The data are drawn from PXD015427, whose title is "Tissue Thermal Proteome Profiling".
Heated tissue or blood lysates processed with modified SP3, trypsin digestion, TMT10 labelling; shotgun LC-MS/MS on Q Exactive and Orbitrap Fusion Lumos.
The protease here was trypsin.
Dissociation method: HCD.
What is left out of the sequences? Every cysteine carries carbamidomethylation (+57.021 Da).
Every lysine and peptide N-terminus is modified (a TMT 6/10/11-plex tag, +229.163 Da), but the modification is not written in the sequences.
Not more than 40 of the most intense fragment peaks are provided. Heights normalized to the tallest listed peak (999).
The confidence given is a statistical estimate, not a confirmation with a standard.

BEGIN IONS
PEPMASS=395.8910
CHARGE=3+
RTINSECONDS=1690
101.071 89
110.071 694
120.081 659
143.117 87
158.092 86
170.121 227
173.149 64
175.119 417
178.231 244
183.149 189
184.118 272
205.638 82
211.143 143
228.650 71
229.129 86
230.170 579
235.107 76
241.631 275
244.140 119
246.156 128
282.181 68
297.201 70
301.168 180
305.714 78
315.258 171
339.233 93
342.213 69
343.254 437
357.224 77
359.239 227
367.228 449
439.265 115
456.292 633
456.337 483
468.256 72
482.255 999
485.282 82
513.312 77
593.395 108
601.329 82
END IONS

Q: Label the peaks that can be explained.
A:
175.119	y1
246.156	y2
359.239	y3
456.292	y4
228.650	y4 2+
367.228	b1
184.118	b1 2+
482.255	b2
241.631	b2 2+
158.092	y1-NH3
229.129	y2-NH3
342.213	y3-NH3
439.265	y4-NH3
339.233	a1
601.329	a3
183.149	internal PL-CO
211.143	internal PL
282.181	internal PLA
110.071	H immonium
120.081	F immonium
230.170	cleaved tag

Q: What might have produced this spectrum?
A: HN(deam)FTPLAR
Confidence: firm

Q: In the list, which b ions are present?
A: b1 and b2.

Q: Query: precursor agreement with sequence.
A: From the calculated m/z, 395.8908, an error of +0.6 ppm follows.

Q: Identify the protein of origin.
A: 3-ketoacyl-CoA thiolase, mitochondrial (Acaa2, P13437), residues 271 to 278.